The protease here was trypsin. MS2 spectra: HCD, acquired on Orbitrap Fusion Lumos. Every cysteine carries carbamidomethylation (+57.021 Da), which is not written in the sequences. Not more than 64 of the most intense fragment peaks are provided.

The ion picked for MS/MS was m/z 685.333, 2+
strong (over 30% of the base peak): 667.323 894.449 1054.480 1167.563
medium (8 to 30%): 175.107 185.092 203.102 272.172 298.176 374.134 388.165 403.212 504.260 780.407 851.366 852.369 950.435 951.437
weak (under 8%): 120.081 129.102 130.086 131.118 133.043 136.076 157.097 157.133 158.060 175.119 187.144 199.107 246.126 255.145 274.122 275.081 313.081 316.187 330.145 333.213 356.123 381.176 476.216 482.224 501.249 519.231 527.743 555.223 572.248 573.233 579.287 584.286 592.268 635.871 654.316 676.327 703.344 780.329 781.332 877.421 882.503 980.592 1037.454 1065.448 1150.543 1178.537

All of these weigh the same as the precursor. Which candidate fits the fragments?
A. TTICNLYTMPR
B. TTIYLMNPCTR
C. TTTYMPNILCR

Final answer: A, TTICNLYTMPR.

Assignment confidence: 99%
Peak identities:
m/z 133.043: immonium C(cam)
m/z 136.076: immonium Y
m/z 175.107: a2
m/z 175.119: y1
m/z 185.092: b2-H2O
m/z 203.102: b2
m/z 246.126: int IC-CO
m/z 255.145: y2-NH3
m/z 272.172: y2
m/z 274.122: int IC
m/z 275.081: int CN
m/z 298.176: b3-H2O
m/z 316.187: b3
m/z 388.165: int ICN
m/z 403.212: y3
m/z 476.216: b4
m/z 501.249: int ICNL
m/z 504.260: y4
m/z 519.231: y8-NH3^2+
m/z 527.743: y8^2+
m/z 572.248: b5-H2O
m/z 573.233: b5-NH3
m/z 584.286: y9^2+
m/z 667.323: y5
m/z 676.327: parent-H2O^2+
m/z 703.344: b6
m/z 780.407: y6
m/z 877.421: y7-NH3
m/z 894.449: y7
m/z 950.435: b8-NH3
m/z 1037.454: y8-NH3
m/z 1054.480: y8
m/z 1150.543: y9-NH3
m/z 1167.563: y9